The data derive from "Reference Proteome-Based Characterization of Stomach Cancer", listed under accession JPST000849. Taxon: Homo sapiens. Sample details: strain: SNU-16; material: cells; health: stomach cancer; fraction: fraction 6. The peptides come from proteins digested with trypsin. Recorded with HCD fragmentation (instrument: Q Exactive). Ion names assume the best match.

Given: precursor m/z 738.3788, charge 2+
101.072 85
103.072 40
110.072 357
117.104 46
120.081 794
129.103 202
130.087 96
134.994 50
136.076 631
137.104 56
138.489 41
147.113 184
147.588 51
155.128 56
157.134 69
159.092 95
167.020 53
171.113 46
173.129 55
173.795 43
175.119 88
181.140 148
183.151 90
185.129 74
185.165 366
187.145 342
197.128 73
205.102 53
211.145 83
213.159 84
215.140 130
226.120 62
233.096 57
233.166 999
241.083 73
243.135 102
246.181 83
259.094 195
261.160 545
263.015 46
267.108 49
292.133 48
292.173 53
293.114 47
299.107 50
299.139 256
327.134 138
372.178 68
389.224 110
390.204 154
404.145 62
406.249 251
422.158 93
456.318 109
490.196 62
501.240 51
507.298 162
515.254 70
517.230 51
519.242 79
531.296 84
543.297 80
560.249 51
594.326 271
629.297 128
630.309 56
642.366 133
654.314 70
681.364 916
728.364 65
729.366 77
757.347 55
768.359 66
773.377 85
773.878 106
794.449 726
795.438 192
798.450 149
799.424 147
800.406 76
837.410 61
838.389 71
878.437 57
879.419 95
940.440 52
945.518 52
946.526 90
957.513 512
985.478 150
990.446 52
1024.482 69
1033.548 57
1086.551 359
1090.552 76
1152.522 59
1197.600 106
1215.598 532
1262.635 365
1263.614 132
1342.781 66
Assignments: 181.140 = y(1) +R[+6.0201] | 406.249 = y(3) +PQ | 507.298 = y(4) +T | 594.326 = y(5) +S | 681.364 = y(6) +S | 794.449 = y(7) +L | 957.513 = y(8) +Y | 1086.551 = y(9) +E | 1215.598 = y(10) +E | 261.160 = b(2) +FL | 390.204 = b(3) +E | 519.242 = b(4) +E | 292.173 = y(2)-NH3 | 389.224 = y(3)-NH3 | 501.240 = b(4)-H2O | 233.166 = a(2) | 729.366 = p-H2O++ | 215.140 = LE-CO internal | 226.120 = PQ internal | 241.083 = EE-H2O internal | 243.135 = LE internal | 259.094 = EE internal | 293.114 = EY internal | 372.178 = LEE internal | 404.145 = EEY-H2O internal | 422.158 = EEY internal | 101.072 = immonium Q | 120.081 = immonium F | 136.076 = immonium Y
Possible sequences: {"FLEEYLSSTPQR[+6.0201]": "99%"}
Mass error: +2.1 ppm
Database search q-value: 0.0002
Protein match: Dolichyl-diphosphooligosaccharide--protein glycosyltransferase subunit DAD1 (DAD1, P61803)
Location: 12-23
Taxon: Homo sapiens
Precursor neutral mass: 1474.743 Da
Residues whose order the peaks leave open: F1-L2, P10-Q11